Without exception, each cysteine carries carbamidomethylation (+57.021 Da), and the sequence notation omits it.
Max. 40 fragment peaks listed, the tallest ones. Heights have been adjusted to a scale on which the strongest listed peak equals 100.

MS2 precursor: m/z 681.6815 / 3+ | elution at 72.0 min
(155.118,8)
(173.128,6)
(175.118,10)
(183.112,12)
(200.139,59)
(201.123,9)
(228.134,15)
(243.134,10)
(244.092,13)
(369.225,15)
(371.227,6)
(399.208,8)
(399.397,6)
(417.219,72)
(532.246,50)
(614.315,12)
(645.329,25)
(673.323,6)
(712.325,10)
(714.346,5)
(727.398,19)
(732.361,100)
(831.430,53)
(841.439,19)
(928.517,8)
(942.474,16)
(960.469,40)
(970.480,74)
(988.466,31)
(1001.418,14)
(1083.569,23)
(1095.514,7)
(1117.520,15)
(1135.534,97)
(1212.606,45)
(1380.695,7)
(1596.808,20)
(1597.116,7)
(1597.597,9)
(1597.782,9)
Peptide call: KLEQDINELEVSLDGANR [99%]
Mods: none
Elemental formula: C85H143N25O33
Error: -2.6 ppm
Share of listed intensity explained: 71%
Bond coverage: 12 of 17
Neutral mass: 2042.023 Da
Stretches of unproven order: K1-E3, Q4-D5, G15-N17
Identified fragments: internal-SL-CO 173.128; y1+ 175.118; internal-SL-H2O 183.112; internal-IN-CO 200.139; internal-SL 201.123; internal-IN 228.134; internal-LE 243.134; internal-QD 244.092; b3+ 371.227; y4-H2O+ 399.208; y4+ 417.219; y5+ 532.246; b5+ 614.315; y6+ 645.329; y7-H2O+ 714.346; b6+ 727.398; y7+ 732.361; y8+ 831.430; b7+ 841.439; y9+ 960.469; b8+ 970.480; b9+ 1083.569; b10+ 1212.606; b12-H2O+ 1380.695

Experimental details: Sampled organism(s): Schistosoma mansoni. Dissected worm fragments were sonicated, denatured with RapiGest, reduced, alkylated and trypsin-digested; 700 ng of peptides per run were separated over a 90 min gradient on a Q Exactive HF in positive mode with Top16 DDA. Conditions of this sample: material: esophageal fragment of adult worm; time: adult, 45 days after mouse infection. The peptides come from proteins digested with trypsin. Instrument used: Q Exactive HF.